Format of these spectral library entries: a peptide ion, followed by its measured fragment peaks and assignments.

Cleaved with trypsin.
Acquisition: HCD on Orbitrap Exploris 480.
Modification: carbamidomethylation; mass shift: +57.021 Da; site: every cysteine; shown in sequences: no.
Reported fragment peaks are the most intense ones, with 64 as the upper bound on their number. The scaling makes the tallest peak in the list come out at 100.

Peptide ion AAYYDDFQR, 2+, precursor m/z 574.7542
110.071 23
112.087 3 imm(R-NH3)
113.071 2
115.087 13 a2
120.081 49 imm(F)
129.102 29
130.086 8
131.081 3
133.043 4
136.076 100 imm(Y)
141.102 3
143.081 7 b2
143.118 3
144.081 5
147.113 13
157.133 2
158.092 3 y1-NH3
159.076 4
169.133 4
171.113 3
173.128 4
175.119 21 y1
185.165 3
186.124 2
187.144 3
197.128 3
201.124 4
207.113 9 int AY-CO
213.087 3
214.119 6
215.139 4
218.150 4
227.102 3
233.132 3
235.107 3 int AY
239.114 2
244.166 3
246.182 3
258.145 3
261.125 4
286.153 3 y2-NH3
288.203 7
299.139 11
305.182 5
316.149 2
328.151 3
329.154 3
348.232 3
352.198 2
450.246 13 y3
460.225 4
556.317 5
557.308 3
565.273 14 y4
620.255 4
680.299 28 y5
770.431 4
810.385 3
843.362 36 y6
995.442 3
996.451 5
997.449 5
1006.427 14 y7
1110.532 3
Conf.: 0.99

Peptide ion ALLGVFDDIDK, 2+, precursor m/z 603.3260
110.071 17
113.071 12
120.081 50 imm(F)
129.102 30 y1-H2O
130.086 18 y1-NH3
132.102 6
136.076 66
143.118 16
147.113 19 y1
157.133 100 a2
169.133 6
171.113 14
175.119 34
185.129 64 b2
185.165 48
197.128 9
199.181 52
200.140 7
201.124 15
213.160 12
215.139 11
227.103 6
227.176 30
228.135 7
229.118 7
233.165 7
242.151 9
243.134 16
244.166 12
245.186 9
249.160 12
262.141 19 y2
270.181 8 int LGV
312.175 15
322.188 26
355.235 7 b4
356.217 15
375.224 12 y3
378.097 6
378.130 23 int FDD
393.224 8
425.262 14
490.251 17 y4
508.251 7
534.220 9
538.346 14
605.278 17 y5
622.294 21
647.303 10
701.407 13
720.332 17
735.380 18
752.345 55 y6
830.452 14
833.412 10 y7-H2O
848.463 16
851.413 17 y7
908.435 73 y8
913.490 17
962.458 21
977.499 27
1021.520 38 y9
1026.576 9
1090.570 6
Conf.: 0.99

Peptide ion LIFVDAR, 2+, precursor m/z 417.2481
110.071 5
120.081 21 imm(F)
129.102 7
130.086 4
136.075 3
143.118 5
147.113 7
155.081 3
157.133 2
158.092 6 y1-NH3
159.076 3 int DA-CO
171.113 3
171.149 5
173.092 5
175.119 16 y1
183.076 2
185.165 2
187.071 5 int DA
199.144 2
199.180 76 a2
201.087 3
215.139 2
217.136 2
219.149 8 int FV-CO
227.176 15 b2
229.130 4 y2-NH3
233.165 7 int IF-CO
243.134 2
246.156 78 y2
246.179 4
247.144 2 int FV
254.150 2
258.109 3
259.093 2
260.198 2
261.160 4 int IF
271.178 2
286.139 2 int VDA
288.204 2
298.188 2
333.706 3
344.157 6 y3-NH3
352.160 2
361.183 10 y3
362.167 3
391.219 2
423.199 2
425.263 2
426.738 3
460.251 15 y4
482.283 17
486.256 2
502.228 3
504.267 3
519.256 2
590.292 4 y5-NH3
595.367 7
607.319 100 y5
617.352 2
632.337 2
666.404 7
720.403 11 y6
781.430 8
852.467 7
Conf.: 0.99